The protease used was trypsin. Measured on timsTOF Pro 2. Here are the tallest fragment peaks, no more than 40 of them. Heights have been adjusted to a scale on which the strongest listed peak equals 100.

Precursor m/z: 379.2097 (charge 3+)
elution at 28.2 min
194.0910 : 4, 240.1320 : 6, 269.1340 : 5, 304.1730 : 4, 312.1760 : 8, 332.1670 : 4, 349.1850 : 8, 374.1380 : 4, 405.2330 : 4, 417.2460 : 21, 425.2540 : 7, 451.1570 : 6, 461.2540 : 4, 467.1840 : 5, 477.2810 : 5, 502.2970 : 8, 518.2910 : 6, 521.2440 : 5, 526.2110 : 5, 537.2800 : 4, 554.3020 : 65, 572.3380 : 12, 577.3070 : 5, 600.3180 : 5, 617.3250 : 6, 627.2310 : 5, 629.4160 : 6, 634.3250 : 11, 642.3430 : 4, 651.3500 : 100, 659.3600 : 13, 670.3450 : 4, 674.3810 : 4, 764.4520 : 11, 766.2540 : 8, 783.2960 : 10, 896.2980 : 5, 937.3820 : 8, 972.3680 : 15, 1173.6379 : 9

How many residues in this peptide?
It contains 9 residues.

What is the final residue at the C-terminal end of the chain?
Arginine, written R.

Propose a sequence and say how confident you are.
DQKLPHLER, high, 98%

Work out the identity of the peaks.
651.35  y5
554.30  y4
417.25  y3
764.45  y6
634.33  y5-NH3
502.30  y8-NH3^2
537.28  y4-NH3

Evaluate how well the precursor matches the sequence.
The theoretical m/z is 379.2121, which gives an error of -6.4 ppm.

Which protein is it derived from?
Trifunctional purine biosynthetic protein adenosine-3 (GART, P22102), residues 596 to 604.